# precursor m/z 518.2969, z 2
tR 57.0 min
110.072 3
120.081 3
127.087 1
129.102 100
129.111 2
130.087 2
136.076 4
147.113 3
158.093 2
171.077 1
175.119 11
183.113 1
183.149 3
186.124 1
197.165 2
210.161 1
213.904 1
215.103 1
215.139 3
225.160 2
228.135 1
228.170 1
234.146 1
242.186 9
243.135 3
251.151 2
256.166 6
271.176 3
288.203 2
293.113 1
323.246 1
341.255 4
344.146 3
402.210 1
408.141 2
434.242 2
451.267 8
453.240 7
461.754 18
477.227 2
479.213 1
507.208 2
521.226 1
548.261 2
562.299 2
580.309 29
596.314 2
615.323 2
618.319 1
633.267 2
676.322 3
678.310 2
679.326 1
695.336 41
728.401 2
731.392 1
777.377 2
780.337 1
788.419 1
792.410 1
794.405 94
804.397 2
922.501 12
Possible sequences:
1. IKVDEYLR - almost certain, 99%
Theoretical neutral mass: 1034.5760 Da
Precursor mass error: +3.1 ppm
Intensity explained: 61%
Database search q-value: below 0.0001
Observed mass: 1034.579 Da
Order not shown by the fragments: none
Fragment assignments: 794.405 [y6] | 695.336 [y5] | 580.309 [y4] | 461.754 [y7^2] | 922.501 [y7] | 175.119 [y1] | 242.186 [b2] | 451.267 [y3] | 453.240 [y7-NH3^2] | 136.076 [imm(Y)] | 341.255 [b3] | 271.176 [y2-NH3] | 344.146 [internal-VDE] | 408.141 [internal-DEY] | 562.299 [y4-H2O] | 158.093 [y1-NH3] | 288.203 [y2] | 507.208 [internal-VDEY] | 777.377 [y6-NH3] | 225.160 [b2-NH3] | 434.242 [y3-NH3] | 678.310 [y5-NH3] | 293.113 [internal-EY] | 323.246 [b3-H2O] | 521.226 [internal-DEYL] | 215.103 [internal-VD] | 228.170 [internal-KV]
Apparently also in the isolation window: VM(+15.99)RDDFVGAAGMNR (3+), giving 477.227 [y4] | 548.261 [y5] | 633.267 [b5] | 676.322 [y7] | 780.337 [b6]

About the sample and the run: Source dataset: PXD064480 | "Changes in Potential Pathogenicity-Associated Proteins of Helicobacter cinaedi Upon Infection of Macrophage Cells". Source organism: Helicobacter cinaedi CCUG 18818 = ATCC BAA-847. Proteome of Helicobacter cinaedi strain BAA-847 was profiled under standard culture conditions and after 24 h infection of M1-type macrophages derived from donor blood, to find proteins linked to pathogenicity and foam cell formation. Proteins were subjected to digestion with trypsin. The experiment used Q Exactive HF as its mass spectrometer.